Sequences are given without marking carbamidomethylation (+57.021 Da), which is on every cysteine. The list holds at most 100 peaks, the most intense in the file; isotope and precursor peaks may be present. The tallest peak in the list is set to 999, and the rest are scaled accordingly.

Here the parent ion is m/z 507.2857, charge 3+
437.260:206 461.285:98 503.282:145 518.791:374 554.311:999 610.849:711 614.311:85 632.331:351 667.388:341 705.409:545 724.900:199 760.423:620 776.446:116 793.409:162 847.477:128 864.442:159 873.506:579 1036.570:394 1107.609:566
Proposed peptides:
1. ADLIAYLKESTAPK: 99%
Calculated mass: 1518.8294 Da | Bond coverage: 9 of 13 | Protein match: Cytochrome c-1 (CYTC-1, O23138) | Residues: 101-114 | Organism: Arabidopsis thaliana
Labelled peaks:
  437.260 y(8)(2+)
  503.282 y(5)
  518.791 y(9)(2+)
  554.311 y(10)(2+)
  610.849 y(11)(2+)
  614.311 y(6)-H2O
  632.331 y(6)
  667.388 y(12)(2+)
  724.900 y(13)(2+)
  760.423 b(7)
  873.506 y(8)
  1036.570 y(9)
  1107.609 y(10)

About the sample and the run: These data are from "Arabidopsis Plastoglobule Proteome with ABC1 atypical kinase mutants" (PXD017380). Derived from Arabidopsis thaliana. Recorded for this sample: strain: Col-0; time: 2.5 weeks growth; medium: soil, 16 hour photoperiod. The proteins had been digested by trypsin. The instrument used was Q Exactive.